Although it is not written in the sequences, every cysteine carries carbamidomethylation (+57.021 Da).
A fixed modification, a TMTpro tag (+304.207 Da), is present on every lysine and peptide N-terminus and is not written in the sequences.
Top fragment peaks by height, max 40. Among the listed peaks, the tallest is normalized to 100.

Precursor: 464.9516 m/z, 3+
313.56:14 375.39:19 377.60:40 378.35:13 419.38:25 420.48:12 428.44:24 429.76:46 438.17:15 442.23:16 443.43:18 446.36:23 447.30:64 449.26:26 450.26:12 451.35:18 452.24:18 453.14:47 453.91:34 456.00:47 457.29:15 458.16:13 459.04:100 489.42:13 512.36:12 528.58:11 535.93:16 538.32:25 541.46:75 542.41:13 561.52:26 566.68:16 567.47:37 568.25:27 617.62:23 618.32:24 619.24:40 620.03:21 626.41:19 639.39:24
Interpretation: HIAQTSK (98%)
Explained intensity: 25%
Backbone bonds with an ion: 5 of 6
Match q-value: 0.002
Source protein: Thyroid receptor-interacting protein 11 (TRIP11, Q15643)
Protein positions: 193-199
Species: Homo sapiens
Order taken from the database: I2-A3
Annotated peaks:
  377.60 b4^2
  428.44 b5^2
  442.23 b1
  451.35 y1
  459.04 parent-H2O^3
  538.32 y2
  626.41 b3
  639.39 y3

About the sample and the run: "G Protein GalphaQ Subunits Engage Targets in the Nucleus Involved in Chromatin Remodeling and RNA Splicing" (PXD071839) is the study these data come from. Derived from Homo sapiens. Conditions of this sample: strain: HEK293A; material: cells; extract: streptavidin pulldown of biotinylated proteins; multiplexed conditions: Galphaq(Q209L)-TurboID, Galphaq(wild type)-TurboID, TurboID-CaaX control. Digestion protease: trypsin. Measured on Orbitrap Fusion (CID). MS2 resolution: low (0.5 m/z tolerance).